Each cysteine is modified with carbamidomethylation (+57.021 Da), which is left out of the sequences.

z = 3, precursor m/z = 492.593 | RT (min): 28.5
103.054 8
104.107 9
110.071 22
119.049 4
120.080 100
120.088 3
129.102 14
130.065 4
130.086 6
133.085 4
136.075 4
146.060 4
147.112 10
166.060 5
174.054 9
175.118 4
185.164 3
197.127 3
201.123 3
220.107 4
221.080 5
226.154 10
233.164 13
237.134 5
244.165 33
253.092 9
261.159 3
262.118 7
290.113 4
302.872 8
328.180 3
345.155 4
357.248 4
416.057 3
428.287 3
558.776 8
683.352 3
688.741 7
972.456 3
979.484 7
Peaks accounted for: 110.07 -> Imm-H, 120.08 -> Imm-F, 129.10 -> y1-H2O, 130.09 -> y1-NH3, 147.11 -> y1, 226.15 -> y2-H2O, 233.16 -> a2, 237.13 -> internal VH, 244.17 -> y2, 253.09 -> internal HD, 261.16 -> b2, 262.12 -> internal W[+31.9898]A-CO, 290.11 -> internal W[+31.9898]A, 357.25 -> y3, 428.29 -> y4, 558.78 -> y9++, 683.35 -> b6, 979.48 -> y8
Peptide: FLVHDAFW[+31.9898]ALPK
Confidence: 85%
PTMs: dioxidation on W8
Calculated mass: 1474.7609 Da
Explained intensity: 72%
Source protein: Basement membrane-specific heparan sulfate proteoglycan core protein (Hspg2, Q05793)
Location: 589-600
Precursor neutral mass: 1474.757 Da

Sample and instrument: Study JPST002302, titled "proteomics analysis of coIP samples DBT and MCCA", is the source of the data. The sample material stems from Mus musculus. Co-immunoprecipitation proteomics from mouse hearts to examine interaction partners of BCKDH complex component DBT and of MCCA in wild type versus mitolnc-deficient mice. Specific antibody pull-downs are compared with IgG control pull-downs, with three biological replicates per group, each analysed as several runs. Recorded for this sample: genotype: wild type; treatment: anti-MCCA antibody pull-down. Proteins were digested with trypsin. The peptide ions were fragmented by HCD; the mass spectrometer was Q Exactive.